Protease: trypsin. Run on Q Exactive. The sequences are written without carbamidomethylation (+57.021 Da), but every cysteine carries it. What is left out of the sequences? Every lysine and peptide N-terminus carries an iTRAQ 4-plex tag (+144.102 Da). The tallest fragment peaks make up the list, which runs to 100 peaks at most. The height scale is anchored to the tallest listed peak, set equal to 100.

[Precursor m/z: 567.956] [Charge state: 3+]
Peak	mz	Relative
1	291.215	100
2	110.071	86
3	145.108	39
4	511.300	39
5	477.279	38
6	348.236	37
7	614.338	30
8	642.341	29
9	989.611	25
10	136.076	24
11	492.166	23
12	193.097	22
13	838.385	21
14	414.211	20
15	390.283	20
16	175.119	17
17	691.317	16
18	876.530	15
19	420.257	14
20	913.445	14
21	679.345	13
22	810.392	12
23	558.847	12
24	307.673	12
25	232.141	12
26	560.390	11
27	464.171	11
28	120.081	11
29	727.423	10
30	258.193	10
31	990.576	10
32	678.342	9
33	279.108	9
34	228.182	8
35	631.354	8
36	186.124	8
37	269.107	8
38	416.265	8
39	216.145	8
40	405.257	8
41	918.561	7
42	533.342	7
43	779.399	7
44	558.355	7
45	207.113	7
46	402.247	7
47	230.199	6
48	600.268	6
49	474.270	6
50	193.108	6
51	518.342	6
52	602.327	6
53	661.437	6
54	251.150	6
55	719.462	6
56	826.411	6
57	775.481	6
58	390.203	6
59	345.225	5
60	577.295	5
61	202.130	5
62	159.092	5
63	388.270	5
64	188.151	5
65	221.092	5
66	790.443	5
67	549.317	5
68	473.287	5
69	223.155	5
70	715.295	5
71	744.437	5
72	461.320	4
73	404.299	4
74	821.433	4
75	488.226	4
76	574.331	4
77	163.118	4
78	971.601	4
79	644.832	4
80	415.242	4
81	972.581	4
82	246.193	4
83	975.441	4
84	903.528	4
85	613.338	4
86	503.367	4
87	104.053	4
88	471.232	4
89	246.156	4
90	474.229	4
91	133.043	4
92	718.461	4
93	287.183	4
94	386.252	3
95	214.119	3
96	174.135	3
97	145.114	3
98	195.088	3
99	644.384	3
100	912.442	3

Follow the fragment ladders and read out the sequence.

The precursor ion (m/z 567.956, charge 3+) has a neutral mass of 1700.846 Da.

y series, C-terminal end first, starting from the mass of water plus a proton (19.018):
y1 291.215: +272.197 = K(+144.10)
y2 420.257: +129.042 = E
y3 477.279: +57.022 = G
y4 614.338: +137.059 = H
y5 727.423: +113.085 = L/I
The gap from the last y ion to the whole peptide (MH+) is 974.43, which corresponds to unidentified residues

b series, reading in from the N-terminus, initial value a proton (1.007):
b1 202.130: +201.123 = G with the terminal +144.10
b3 414.211: +212.081 = a mass that would fit D + P
b4 471.232: +57.021 = G
b6 691.317: +220.085 = a mass that would fit G + Y
b7 838.385: +147.068 = F
b8 975.441: +137.056 = H

These steps get as far as G<212.081>G<220.085>FHLHGEK, leaving the gaps open. L is written for L/I.

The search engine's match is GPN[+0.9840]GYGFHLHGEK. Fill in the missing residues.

Gap 212.081 -> PN[+0.9840] (212.080)
Gap 220.085 -> YG (220.085)
Total: 1700.851 Da calculated, 1700.846 Da from the precursor.

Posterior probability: 0.98
Marked peaks:
| m/z | ion |
|---|---|
| 291.22 | y1 |
| 110.07 | imm(H) |
| 145.11 | cleaved tag |
| 477.28 | y3 |
| 614.34 | y4 |
| 136.08 | imm(Y) |
| 838.39 | b7 |
| 414.21 | b3 |
| 691.32 | b6 |
| 420.26 | y2 |
| 810.39 | a7 |
| 307.67 | y4^2 |
| 120.08 | imm(F) |
| 727.42 | y5 |
| 402.25 | y2-H2O |
| 202.13 | b1 |
| 488.23 | b8^2 |
| 644.83 | y10^2 |
| 975.44 | b8 |
| 471.23 | b4 |
| 174.14 | a1 |